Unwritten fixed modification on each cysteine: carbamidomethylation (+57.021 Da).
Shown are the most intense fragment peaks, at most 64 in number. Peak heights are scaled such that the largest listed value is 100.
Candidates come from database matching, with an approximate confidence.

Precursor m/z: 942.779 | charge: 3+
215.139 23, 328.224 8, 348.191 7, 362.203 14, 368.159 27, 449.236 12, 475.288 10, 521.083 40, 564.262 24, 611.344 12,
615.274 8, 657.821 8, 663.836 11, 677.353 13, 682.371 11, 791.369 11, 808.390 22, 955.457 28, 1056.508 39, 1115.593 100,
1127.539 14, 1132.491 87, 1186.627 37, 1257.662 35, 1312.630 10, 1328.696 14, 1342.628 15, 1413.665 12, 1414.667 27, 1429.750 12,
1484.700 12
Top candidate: AVAYDRDPEDPIATGQATFMLDSSAGK
Confidence: 99%
Not ruled out: -
Mods: none
Calculated monoisotopic mass: 2825.3178 Da
Share of listed intensity explained: 45%
Cleavages seen: 14 of 26
Species: Caulobacter vibrioides
Stretches of unproven order: A1-D7, P8-D10, G15-Q16, S24-K27
Identified fragments: y4 362.203; y5 449.236; y6 564.262; b11^2 615.274; y7 677.353; b7 791.369; y8 808.390; y9 955.457; y10 1056.508; y11 1127.539; b10 1132.491; y13 1312.630; b12 1342.628; b13 1413.665; y15 1484.700
Probably co-isolated: TIIETAAAPTEAEIIASGK (2+, m/z 943.51): b2 215.139; b3 328.224; y5 475.288; y11 1115.593; y12 1186.627; y13 1257.662; y15 1429.750

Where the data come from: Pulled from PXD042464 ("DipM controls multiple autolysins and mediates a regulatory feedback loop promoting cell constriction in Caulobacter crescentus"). This one is from Caulobacter vibrioides. Sample details: strain: NA1000 derivative; material: cells; extract: anti-FLAG co-immunoprecipitation after formaldehyde crosslinking. The protease here was trypsin. Peptides were fragmented with HCD and the spectra were recorded on Q Exactive Plus.